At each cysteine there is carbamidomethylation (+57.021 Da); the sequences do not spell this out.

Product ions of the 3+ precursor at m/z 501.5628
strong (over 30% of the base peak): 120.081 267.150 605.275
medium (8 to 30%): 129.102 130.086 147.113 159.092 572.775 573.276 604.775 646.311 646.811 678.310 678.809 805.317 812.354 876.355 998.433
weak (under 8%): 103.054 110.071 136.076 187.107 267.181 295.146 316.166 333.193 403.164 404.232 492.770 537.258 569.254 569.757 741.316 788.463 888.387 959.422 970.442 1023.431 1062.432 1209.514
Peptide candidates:
* FFAGDRM[+15.9949]EEAWK | 99%
Formula: C68H95N17O20S | Mass error: +0.4 ppm | Bond coverage: 6 of 11 | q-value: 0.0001 | Protein match: Uncharacterized protein (TGME49_217680, S8EUV4) | Position in protein: 1734-1745 | Precursor neutral mass: 1501.667 Da | Order not fixed by the main ion series: G4-E9
Interpreted peaks:
120.081,imm F
267.150,a2
605.275,y10²⁺ 13C
572.775,y10-CH4SO²⁺
573.276,y10-CH4SO²⁺ 13C
604.775,y10²⁺
159.092,imm W
646.811,y11-CH4SO²⁺ 13C
147.113,y1
646.311,y11-CH4SO²⁺
129.102,y1-H2O
130.086,y1-NH3
678.310,y11²⁺
333.193,y2
569.757,y9²⁺ 13C
569.254,y9²⁺
537.258,y9-CH4SO²⁺
404.232,y3
295.146,b2
316.166,y2-NH3

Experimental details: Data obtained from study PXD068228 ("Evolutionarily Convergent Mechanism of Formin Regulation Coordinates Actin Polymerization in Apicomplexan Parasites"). The sample derives from Toxoplasma gondii ME49. Digestion enzyme: trypsin. Spectra from Orbitrap Eclipse.